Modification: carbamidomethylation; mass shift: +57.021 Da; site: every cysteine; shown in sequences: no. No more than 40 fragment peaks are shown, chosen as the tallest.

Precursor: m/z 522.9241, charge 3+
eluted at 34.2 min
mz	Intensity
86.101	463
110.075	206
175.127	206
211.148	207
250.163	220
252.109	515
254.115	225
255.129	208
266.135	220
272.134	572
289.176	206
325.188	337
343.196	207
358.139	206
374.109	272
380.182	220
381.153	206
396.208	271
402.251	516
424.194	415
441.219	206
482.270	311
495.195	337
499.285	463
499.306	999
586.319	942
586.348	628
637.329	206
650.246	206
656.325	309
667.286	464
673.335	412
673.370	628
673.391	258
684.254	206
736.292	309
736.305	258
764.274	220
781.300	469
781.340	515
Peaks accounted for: 110.08 -> H immonium; 272.13 -> y2-NH3; 325.19 -> int. PLN; 358.14 -> int. QDN; 381.15 -> int. HQD; 402.25 -> y3; 424.19 -> b4; 482.27 -> y4-NH3; 499.31 -> y4; 667.29 -> b6; 673.37 -> y6; 781.34 -> b7
First choice: ATNHQDNLSSPLNR (0.90)
PTMs: none
Calculated monoisotopic mass: 1565.7546 Da
Mass error: -2.7 ppm
Explained intensity: 38%
Bond coverage: 6 of 13
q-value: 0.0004
Residues the ladder does not order: A1-H4, Q5-D6, L12-R14

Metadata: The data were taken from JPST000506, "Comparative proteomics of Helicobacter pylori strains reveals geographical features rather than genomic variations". Sample conditions: organism: Helicobacter pylori. Protease: trypsin.